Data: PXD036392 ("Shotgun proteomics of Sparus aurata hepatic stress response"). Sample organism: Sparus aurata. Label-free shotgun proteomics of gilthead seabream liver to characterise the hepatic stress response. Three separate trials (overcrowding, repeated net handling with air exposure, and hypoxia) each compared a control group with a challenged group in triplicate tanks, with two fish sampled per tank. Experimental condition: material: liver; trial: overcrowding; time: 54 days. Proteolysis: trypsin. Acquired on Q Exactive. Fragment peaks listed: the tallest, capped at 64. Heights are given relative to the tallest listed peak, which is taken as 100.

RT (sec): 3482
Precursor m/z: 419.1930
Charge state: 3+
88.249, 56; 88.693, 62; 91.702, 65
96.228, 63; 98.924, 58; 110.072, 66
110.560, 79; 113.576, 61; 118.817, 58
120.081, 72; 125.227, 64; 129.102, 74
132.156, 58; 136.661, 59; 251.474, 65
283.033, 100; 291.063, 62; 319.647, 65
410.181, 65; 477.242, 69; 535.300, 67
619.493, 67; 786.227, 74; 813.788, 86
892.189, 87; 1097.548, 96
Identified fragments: y4 (477.242), y1-H2O (129.102), F immonium (120.081)
Best candidate: KPFMC[+57.0215]DLC[+57.0215]GK
ID confidence: low, 60%
Measured neutral mass: 1254.557 Da